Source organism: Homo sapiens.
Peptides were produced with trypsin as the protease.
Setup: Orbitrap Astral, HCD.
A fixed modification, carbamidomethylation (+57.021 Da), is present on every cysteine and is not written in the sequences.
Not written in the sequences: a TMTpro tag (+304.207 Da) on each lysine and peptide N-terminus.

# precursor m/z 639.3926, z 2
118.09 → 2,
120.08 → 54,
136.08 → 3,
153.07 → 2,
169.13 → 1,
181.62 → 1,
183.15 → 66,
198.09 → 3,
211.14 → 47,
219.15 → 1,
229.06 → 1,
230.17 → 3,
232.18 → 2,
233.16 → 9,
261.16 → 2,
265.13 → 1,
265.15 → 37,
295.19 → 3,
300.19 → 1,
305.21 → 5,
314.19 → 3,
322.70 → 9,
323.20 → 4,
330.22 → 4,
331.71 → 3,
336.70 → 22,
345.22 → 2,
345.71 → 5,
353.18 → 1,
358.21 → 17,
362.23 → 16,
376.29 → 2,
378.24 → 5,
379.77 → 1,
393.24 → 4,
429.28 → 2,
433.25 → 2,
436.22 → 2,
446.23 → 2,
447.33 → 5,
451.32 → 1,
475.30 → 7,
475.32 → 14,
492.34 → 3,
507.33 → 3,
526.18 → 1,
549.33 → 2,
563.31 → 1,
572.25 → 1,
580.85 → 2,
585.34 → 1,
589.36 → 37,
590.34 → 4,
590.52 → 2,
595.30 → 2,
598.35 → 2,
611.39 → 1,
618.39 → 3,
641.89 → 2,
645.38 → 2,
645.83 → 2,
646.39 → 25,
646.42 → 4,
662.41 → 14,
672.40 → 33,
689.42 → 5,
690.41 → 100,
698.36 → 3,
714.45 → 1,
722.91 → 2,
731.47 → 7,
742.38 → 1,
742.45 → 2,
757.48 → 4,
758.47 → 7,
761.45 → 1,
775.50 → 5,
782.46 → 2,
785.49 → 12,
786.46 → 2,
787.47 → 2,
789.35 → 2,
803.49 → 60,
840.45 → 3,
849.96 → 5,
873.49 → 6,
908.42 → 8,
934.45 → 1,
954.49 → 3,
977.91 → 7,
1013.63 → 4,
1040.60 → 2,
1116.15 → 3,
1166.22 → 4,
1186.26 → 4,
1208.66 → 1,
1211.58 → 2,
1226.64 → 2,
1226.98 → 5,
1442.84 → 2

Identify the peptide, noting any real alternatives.
GLNTIPLFV, probability 0.99

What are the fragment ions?
690.41  b4
183.15  internal-IP-CO
803.49  b5
120.08  F immonium
211.14  internal-IP
265.15  y2
589.36  b3
672.40  b4-H2O
358.21  internal-PLF
362.23  b1
662.41  a4
475.32  b2
785.49  b5-H2O
233.16  internal-LF-CO
475.30  y4
305.21  whole tag
447.33  a2
775.50  a5
689.42  y6
378.24  y3
1013.63  b7
118.09  y1
261.16  internal-LF
786.46  b5-NH3

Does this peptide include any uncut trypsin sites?
Missed sites: 0.